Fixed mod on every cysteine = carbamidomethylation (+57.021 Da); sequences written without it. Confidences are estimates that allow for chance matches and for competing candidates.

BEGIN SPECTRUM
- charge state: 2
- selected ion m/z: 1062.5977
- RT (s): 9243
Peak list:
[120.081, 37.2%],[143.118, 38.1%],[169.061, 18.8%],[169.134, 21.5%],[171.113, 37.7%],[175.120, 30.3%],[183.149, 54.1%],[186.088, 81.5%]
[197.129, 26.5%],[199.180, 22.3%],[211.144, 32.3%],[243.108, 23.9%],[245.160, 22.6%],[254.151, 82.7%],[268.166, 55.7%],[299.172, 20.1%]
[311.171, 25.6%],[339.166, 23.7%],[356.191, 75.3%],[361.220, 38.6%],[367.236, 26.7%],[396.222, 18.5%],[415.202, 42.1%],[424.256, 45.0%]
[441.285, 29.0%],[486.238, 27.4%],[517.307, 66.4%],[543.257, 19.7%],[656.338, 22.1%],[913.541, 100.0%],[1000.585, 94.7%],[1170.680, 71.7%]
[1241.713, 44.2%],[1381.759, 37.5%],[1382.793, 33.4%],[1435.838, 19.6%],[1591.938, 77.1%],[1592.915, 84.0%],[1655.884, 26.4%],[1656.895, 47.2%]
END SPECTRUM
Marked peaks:
- y1, 175.120
- y3, 361.220
- y5, 517.307
- y9, 913.541
- y10, 1000.585
- y12, 1170.680
- y13, 1241.713
- y17, 1655.884
- b2, 186.088
- b3, 299.172
- b4, 356.191
- b2-NH3, 169.061
- b4-NH3, 339.166
- internal IG-CO, 143.118
- internal IG, 171.113
- internal LP-CO, 183.149
- internal LP, 211.144
- internal GLP, 268.166
- internal PLGM(ox), 415.202
- internal PLGM(ox)A, 486.238
- internal PLGM(ox)AG, 543.257
- y17 isotope, 1656.895
Peptide matches: {"GQIGLPLGM(ox)AGISPSLVGVSVR": "99%"}
Mods: oxidation on M9 | Elemental formula: C93H162N26O28S | Calculated monoisotopic mass: 2123.1773 Da | Bond coverage: 11 of 21 | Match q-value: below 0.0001 | From protein: NADH-quinone oxidoreductase (nuoG, B4EZC5) | Organism: Proteus mirabilis | Measured neutral mass: 2123.181 Da

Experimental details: Organisms in this study: Candida albicans and Proteus mirabilis HI4320. Recorded for this sample: strain: HI4320; medium: KBM cell culture medium; treatment: none (unconditioned medium); time: 5 h. For digestion, trypsin was used. Run on Q Exactive HF.